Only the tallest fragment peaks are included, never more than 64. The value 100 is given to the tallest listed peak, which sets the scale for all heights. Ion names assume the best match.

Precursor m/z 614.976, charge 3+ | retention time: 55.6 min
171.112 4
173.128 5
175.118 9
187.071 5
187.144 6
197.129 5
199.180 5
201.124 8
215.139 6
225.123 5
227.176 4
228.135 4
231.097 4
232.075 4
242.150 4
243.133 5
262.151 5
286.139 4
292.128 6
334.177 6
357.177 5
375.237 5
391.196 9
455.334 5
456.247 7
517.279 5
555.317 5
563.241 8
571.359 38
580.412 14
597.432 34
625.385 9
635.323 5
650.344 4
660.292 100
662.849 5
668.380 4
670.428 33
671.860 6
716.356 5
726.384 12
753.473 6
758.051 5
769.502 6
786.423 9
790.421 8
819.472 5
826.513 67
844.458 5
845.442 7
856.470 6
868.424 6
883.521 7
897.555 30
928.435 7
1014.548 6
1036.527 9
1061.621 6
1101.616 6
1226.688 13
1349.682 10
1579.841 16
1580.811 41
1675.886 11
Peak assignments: y1 at 175.118, y2 at 262.151, int(EVG) at 286.139, int(NEL) at 357.177, y3 at 391.196, b4 at 456.247, b5 at 555.317, y5 at 563.241, y6 at 660.292
Possible peptides:
#1 VNELVTEVGELPGDESR | good, 90%
Modifications: none
Calculated monoisotopic mass: 1841.9007 Da
Intensity explained: 21%
Bond coverage: 7 of 16
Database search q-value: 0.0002
From protein: Clathrin light chain (CLC1, Q5AMQ2)
Position in protein: 183-199
Neutral mass: 1841.906 Da
Likely interfering peptide: GIYAGVVPVSLR (2+), giving b2 at 171.112, b3 at 334.177, y3 at 375.237, y5 at 571.359, y6 at 670.428, y8 at 826.513, y9 at 897.555

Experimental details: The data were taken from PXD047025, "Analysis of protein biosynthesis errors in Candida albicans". The biological source of the sample is Candida albicans. Recorded for this sample: strain: T0; genotype: wild type; material: cells; medium: YPD; time: exponential phase (OD 1.0-1.5). Digestion was done with trypsin. Recorded on Q Exactive.